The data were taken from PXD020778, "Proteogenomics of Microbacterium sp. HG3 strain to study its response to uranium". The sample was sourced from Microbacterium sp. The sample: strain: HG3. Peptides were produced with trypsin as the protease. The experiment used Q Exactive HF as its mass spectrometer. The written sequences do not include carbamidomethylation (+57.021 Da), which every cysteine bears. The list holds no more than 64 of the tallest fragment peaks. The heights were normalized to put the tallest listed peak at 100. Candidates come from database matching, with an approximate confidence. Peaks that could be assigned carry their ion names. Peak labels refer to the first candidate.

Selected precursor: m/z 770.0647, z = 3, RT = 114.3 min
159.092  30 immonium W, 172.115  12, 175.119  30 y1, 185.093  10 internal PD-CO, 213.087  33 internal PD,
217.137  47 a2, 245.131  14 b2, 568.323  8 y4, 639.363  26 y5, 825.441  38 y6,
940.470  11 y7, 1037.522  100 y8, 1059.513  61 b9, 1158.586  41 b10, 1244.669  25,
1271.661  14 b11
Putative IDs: {"MLLSERVDDVLPDWAFFVR": "confident"}
Calculated monoisotopic mass: 2307.1722 Da | Precursor mass error: +0.0 ppm | Matched intensity: 93% | Cleavages seen: 9 of 18 | Precursor neutral mass: 2307.172 Da | Residues the ladder does not order: M1-L2, L3-D9, F16-V18